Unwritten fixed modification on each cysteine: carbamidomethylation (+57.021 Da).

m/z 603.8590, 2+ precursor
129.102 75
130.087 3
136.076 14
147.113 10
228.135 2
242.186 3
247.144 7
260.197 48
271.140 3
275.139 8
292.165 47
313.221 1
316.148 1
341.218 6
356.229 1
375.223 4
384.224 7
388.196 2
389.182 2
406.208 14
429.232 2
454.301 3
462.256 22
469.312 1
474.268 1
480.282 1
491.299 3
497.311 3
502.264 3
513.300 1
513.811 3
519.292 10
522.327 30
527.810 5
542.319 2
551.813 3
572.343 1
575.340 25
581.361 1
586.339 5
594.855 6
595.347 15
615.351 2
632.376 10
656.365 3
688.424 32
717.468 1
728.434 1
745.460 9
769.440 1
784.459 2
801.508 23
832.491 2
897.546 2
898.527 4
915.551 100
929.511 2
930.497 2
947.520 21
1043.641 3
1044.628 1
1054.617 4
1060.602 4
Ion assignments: 147.113 = y1 +K | 260.197 = y2 +L | 375.223 = y3 +D | 462.256 = y4 +S | 575.340 = y5 +I | 688.424 = y6 +L | 801.508 = y7 +L | 915.551 = y8 +N | 1043.641 = y9 +K | 522.327 = y9^2 | 292.165 = b2 +YK | 406.208 = b3 +N | 519.292 = b4 +L | 632.376 = b5 +L | 745.460 = b6 +I | 832.491 = b7 +S | 947.520 = b8 +D | 474.268 = b8^2 | 1060.602 = b9 +L | 129.102 = y1-H2O | 130.087 = y1-NH3 | 242.186 = y2-H2O | 897.546 = y8-H2O | 898.527 = y8-NH3 | 513.811 = y9-NH3^2 | 275.139 = b2-NH3 | 388.196 = b3-H2O | 389.182 = b3-NH3 | 502.264 = b4-NH3 | 615.351 = b5-NH3 | 728.434 = b6-NH3 | 929.511 = b8-H2O | 930.497 = b8-NH3 | 491.299 = a4 | 717.468 = a6 | 594.855 = precursor-H2O^2 | 595.347 = precursor-NH3^2 | 228.135 = int. NL | 316.148 = int. ISD | 341.218 = int. NLL | 356.229 = int. KNL | 429.232 = int. LISD | 454.301 = int. NLLI | 469.312 = int. KNLL | 136.076 = imm Y
What it could be:
#1 YKNLLISDLK: high, 99%
Molecular formula: C56H95N13O16
Monoisotopic mass: 1205.7020 Da
Share of listed intensity explained: 92%
Bonds covered: 9 of 9

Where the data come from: Sample details: run type: standard. Precursors were fragmented using HCD. No biological sample was used; the peptides were synthesised.